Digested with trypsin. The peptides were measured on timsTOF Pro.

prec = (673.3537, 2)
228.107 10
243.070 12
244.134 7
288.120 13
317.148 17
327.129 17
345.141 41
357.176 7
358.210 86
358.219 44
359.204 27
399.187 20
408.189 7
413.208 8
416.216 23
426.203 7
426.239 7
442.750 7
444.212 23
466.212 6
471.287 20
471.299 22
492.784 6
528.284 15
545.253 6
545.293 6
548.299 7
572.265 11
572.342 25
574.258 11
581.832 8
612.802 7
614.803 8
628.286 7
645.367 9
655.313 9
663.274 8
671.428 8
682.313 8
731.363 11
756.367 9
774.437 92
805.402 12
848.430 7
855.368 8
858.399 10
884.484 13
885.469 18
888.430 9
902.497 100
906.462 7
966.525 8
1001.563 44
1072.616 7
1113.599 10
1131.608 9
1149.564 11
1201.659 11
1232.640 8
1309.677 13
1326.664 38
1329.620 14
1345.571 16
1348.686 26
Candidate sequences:
  GSAEVQTTTLPNK 99%
Formula: C56H96N16O22 | Theoretical neutral mass: 1344.6885 Da | Cleavages seen: 5 of 12 | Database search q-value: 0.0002 | Order not shown by the fragments: G1-E4, T9-L10, P11-K13
Marked peaks:
288.120  int(SAE)
317.148  a4
327.129  b4-H2O
345.141  b4
357.176  int(EVQ)
358.210  y3
416.216  a5
426.203  b5-H2O
442.750  y8-H2O++
444.212  b5
572.265  b6
572.342  y5
655.313  b7-H2O
774.437  y7
884.484  y8-H2O
885.469  y8-NH3
902.497  y8
1001.563  y9